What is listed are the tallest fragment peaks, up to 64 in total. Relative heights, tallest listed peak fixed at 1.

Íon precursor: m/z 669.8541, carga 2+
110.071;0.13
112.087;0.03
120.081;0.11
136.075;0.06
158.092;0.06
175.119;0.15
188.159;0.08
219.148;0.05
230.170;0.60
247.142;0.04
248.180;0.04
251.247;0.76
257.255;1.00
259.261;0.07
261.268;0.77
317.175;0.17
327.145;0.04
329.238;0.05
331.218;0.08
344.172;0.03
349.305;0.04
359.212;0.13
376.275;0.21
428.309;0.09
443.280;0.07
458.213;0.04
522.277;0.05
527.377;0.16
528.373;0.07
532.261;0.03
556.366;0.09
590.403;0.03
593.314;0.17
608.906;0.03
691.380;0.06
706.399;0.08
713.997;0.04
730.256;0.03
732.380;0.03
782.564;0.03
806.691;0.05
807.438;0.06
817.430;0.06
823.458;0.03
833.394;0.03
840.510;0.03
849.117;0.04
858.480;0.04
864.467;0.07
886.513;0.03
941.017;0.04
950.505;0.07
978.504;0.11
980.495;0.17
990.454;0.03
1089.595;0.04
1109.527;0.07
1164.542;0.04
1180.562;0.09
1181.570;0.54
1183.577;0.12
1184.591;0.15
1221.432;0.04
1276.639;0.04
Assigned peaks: 112.087: immonium R-NH3 | 136.075: immonium Y | 158.092: y1-NH3 | 175.119: y1 | 230.170: intact tag | 331.218: a1 | 344.172: y2-NH3 | 359.212: b1 | 458.213: y3-NH3 | 522.277: b2 | 532.261: y4 | 593.314: b3 | 706.399: b4 | 807.438: b5 | 817.430: y7 | 864.467: b6 | 978.504: b7 | 980.495: y8
Sequence: [TMT6plex]-EYALTGNWR
Match confidence: 0.99
Other possibilities: none
Formula: C58[13C]4H92N15[15N]O17 | Monoisotopic mass: 1337.6931 Da | Precursor mass error: +0.4 ppm | Share of listed intensity explained: 25% | Cleavages seen: 8 of 8 | Protein: Deoxyribose-phosphate aldolase (MGAL_10B078302, A0A8B6D0R4) | Protein's organism: Mytilus galloprovincialis | Neutral mass: 1337.694 Da

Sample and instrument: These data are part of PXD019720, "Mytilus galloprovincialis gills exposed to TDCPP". Sample source (organism): Mytilus galloprovincialis. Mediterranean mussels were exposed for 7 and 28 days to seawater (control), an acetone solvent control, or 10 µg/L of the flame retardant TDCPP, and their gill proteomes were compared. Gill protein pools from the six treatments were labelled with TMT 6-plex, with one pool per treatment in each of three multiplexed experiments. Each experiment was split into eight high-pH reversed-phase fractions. Recorded for this sample: run type: fraction series; material: gills; mixed conditions: control, solvent control (acetone) and TDCPP 10 µg/L at 7 and 28 days; extract: high pH reversed-phase peptide fraction; fraction: fraction 5. Digestion of the proteins employed trypsin. These spectra were measured on LTQ Orbitrap Elite.